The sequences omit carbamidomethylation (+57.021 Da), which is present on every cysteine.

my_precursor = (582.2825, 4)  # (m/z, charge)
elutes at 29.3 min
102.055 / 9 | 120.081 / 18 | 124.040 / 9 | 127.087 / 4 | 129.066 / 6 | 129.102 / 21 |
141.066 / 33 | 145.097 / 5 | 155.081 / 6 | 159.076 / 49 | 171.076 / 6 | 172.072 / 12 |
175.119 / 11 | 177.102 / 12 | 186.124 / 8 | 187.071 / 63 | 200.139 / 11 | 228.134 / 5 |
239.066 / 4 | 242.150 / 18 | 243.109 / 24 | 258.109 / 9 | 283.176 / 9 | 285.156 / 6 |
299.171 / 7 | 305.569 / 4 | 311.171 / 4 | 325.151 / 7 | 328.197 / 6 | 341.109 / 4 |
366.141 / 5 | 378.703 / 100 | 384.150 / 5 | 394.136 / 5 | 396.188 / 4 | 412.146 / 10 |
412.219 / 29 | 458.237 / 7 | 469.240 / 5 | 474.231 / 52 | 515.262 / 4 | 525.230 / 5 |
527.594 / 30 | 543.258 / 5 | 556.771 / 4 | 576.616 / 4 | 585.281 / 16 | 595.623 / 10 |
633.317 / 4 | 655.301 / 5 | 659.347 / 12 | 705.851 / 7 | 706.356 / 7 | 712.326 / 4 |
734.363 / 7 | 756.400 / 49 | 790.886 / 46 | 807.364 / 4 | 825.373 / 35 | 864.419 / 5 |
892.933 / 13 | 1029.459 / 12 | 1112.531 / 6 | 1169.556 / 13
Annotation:
* 175.119 = y1
* 474.231 = y4
* 659.347 = y6
* 756.400 = y7
* 378.703 = y7 2+
* 1112.531 = y11
* 556.771 = y11 2+
* 1169.556 = y12
* 585.281 = y12 2+
* 705.851 = y14 2+
* 734.363 = y15 2+
* 790.886 = y16 2+
* 527.594 = y16 3+
* 864.419 = y17 2+
* 576.616 = y17 3+
* 892.933 = y18 2+
* 595.623 = y18 3+
* 633.317 = y19 3+
* 187.071 = b2
* 258.109 = b3
* 1029.459 = b11
* 412.146 = b5-NH3
* 525.230 = b6-NH3
* 825.373 = b18-H2O 2+
* 159.076 = a2
* 127.087 = GP-CO internal
* 129.066 = AG internal
* 155.081 = GP internal
* 171.076 = P[Oxidation]G internal
* 172.072 = GN internal
* 186.124 = KG internal
* 200.139 = NI-CO internal
* 228.134 = NI internal
* 242.150 = P[Oxidation]K internal
* 243.109 = AGN internal
* 283.176 = KGP internal
* 285.156 = GNI internal
* 299.171 = GP[Oxidation]K internal
* 412.219 = P[Oxidation]GP[Oxidation]K internal
* 469.240 = P[Oxidation]GP[Oxidation]KG internal
* 102.055 = imm. E
* 120.081 = imm. F
* 706.356 = y14 2+ 13C
ID: GEAGNIGFP[Oxidation]GP[Oxidation]KGPSGDPGKP[Oxidation]GER
How sure: likely, 75%
Precursor neutral mass: 2325.101 Da

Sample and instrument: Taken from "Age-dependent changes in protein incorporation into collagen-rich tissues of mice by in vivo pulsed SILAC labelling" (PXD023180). The origin of the sample is Mus musculus. Experimental condition: treatment: pulsed SILAC heavy lysine diet. Proteins were proteolysed with trypsin. How were the ions fragmented? By HCD.